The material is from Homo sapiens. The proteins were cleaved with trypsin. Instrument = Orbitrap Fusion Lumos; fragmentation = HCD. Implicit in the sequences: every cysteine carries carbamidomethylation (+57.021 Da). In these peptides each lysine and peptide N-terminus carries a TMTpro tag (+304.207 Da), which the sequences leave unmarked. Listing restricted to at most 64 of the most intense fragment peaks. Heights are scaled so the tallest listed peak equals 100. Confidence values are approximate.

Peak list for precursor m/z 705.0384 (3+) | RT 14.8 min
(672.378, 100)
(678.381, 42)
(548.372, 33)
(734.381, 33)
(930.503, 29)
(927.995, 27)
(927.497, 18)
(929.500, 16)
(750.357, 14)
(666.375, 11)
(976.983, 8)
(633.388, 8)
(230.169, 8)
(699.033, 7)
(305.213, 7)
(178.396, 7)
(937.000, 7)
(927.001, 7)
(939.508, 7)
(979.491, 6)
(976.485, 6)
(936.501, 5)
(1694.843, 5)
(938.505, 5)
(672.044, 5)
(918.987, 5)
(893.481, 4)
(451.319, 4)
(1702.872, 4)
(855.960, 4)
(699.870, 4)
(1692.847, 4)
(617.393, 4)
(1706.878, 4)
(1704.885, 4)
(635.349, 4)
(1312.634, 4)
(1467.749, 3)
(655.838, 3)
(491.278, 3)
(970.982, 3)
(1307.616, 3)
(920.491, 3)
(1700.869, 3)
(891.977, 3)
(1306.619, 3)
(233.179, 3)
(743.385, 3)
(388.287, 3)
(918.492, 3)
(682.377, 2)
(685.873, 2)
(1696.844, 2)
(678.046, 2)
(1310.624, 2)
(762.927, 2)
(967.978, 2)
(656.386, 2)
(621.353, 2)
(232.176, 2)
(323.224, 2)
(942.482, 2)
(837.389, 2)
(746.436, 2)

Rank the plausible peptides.
GEGSDSKES(+79.97)PK
Confidence in the match: confident
Close rivals: none

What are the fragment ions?
precursor-H3PO4+++ at 672.378, y2 at 548.372, b9-H3PO4++ at 734.381, b5 at 750.357, y6-H3PO4++ at 633.388, precursor-H2O+++ at 699.033, tag ion at 305.213, y1 at 451.319, b8++ at 699.870, y3-H3PO4 at 617.393, b7++ at 635.349, b9-H3PO4 at 1467.749, b2 at 491.278, y6++ at 682.377, y9-H3PO4++ at 762.927, b6 at 837.389, y4-H3PO4 at 746.436